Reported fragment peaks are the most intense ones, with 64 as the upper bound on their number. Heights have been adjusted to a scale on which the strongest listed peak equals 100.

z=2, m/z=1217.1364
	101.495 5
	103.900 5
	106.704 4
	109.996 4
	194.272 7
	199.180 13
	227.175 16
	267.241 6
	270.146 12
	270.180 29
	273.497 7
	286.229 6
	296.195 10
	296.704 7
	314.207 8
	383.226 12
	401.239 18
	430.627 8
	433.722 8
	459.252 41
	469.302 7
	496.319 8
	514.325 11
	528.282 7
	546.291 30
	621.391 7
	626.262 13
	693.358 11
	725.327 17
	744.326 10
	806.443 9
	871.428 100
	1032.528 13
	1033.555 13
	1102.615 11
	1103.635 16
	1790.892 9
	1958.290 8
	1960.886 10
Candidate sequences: {"LLSSLLLTMSNNNPELFSPSQK": "fairly confident"}
Molecular formula: C107H177N27O35S | Bond coverage: 9 of 21 | Residues the ladder does not order: L6-N13, P14-E15, P19-K22
Annotation: 459.252 y4, 546.291 y5 +S, 693.358 y6 +F, 806.443 y7 +L, 1032.528 y9 +PE, 227.175 b2 +LL, 314.207 b3 +S, 401.239 b4 +S, 514.325 b5 +L, 528.282 y5-H2O, 296.195 b3-H2O, 383.226 b4-H2O, 496.319 b5-H2O, 199.180 a2

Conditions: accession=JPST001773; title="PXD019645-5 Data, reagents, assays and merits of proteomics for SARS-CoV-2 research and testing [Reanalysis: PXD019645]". Peptides were produced with trypsin as the protease. Note that the instrument was Orbitrap Fusion Lumos.